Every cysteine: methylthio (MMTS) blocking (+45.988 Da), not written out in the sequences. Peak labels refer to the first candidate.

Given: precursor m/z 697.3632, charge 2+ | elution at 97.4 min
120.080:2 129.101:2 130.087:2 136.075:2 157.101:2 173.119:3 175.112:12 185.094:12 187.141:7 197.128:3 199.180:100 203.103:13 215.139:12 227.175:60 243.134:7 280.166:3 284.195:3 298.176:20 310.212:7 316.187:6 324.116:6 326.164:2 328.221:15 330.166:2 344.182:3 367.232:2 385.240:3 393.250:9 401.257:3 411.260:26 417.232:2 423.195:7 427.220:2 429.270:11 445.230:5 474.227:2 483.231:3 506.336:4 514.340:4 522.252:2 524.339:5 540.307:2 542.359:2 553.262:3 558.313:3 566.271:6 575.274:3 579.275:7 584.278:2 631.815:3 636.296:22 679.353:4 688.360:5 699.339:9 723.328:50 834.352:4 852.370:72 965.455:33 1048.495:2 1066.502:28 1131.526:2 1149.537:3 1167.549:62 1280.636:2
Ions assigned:
185.09: int TT-H2O
197.13: int IT-H2O
199.18: a2+
203.10: int TT
215.14: int IT
227.18: b2+
243.13: int LE
298.18: int ITT-H2O
310.21: b3-H2O+
316.19: int ITT
324.12: y2+
328.22: b3+
330.17: int LES
344.18: int TLE
411.26: b4-H2O+
429.27: b4+
445.23: int TTLE
474.23: y9-H2O++
483.23: y9++
522.25: y4+
524.34: b5-H2O+
542.36: b5+
575.27: y11-H2O++
579.28: y5+
584.28: y11++
631.82: y12-H2O++
636.30: y6+
688.36: precursor-H2O++
723.33: y7+
852.37: y8+
965.46: y9+
1048.50: y10-H2O+
1066.50: y10+
1149.54: y11-H2O+
1167.55: y11+
1280.64: y12+
Putative peptide: LITTLESGGVVCR
How sure: almost certain
Other candidates: none close
Formula: C58H104N16O19S2 | Precursor error: +1.0 ppm | Matched intensity: 85% | Bond coverage: 10 of 12 | Source protein: FABP domain-containing protein (HPBE_LOCUS22196, A0A3P8BXV7) | Protein positions: 115-127 | Taxon: Heligmosomoides polygyrus | Observed mass: 1392.712 Da | Order taken from the database: C12-R13

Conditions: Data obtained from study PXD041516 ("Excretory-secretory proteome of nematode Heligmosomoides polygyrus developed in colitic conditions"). Sampled organism(s): Heligmosomoides polygyrus bakeri. Experimental condition: material: excretory-secretory products; time: L4 stage (6 days post infection). Enzyme used for proteolysis: trypsin. Data were collected on LTQ Orbitrap Elite.